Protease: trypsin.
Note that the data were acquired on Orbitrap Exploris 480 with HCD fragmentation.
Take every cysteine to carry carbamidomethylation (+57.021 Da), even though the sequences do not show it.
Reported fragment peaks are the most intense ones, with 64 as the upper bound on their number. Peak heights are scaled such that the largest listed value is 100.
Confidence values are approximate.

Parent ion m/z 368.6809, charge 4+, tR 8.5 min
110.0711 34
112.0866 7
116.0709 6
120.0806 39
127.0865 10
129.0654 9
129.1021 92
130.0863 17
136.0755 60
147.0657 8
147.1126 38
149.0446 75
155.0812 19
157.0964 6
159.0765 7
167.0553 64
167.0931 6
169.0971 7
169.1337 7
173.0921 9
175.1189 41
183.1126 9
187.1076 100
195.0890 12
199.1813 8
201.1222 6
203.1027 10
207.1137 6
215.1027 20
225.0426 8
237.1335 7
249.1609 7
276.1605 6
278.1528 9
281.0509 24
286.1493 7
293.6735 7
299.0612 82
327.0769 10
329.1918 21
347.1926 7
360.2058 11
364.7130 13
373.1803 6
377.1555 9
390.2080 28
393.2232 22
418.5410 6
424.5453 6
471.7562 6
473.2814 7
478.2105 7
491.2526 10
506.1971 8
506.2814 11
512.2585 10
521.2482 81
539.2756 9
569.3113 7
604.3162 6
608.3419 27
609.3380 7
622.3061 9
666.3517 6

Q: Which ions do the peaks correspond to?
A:
175.1189  y1
293.6735  y5(2+)
329.1918  y6(2+)
364.7130  y7(2+)
393.2232  y8(2+)
539.2756  y10(2+)
424.5453  y12(3+)
569.3113  y5-NH3
377.1555  b4-H2O
506.1971  b5-H2O
173.0921  a2
110.0711  immonium H
112.0866  immonium R-NH3
136.0755  immonium Y

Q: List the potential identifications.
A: EAGHEYGAATGRPR
Conf.: 99%
Competing matches: none in contention

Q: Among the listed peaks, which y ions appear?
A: y1, y5, y6, y7, y8, y10 and y12.

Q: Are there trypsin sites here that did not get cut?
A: No missed sites.

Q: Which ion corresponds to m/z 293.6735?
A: The ion observed at m/z 293.6735 is y5(2+). It represents the last 5 residues (TGRPR), charge 2+.

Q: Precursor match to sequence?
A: The calculated value is m/z 368.6814, and the resulting error is -1.3 ppm.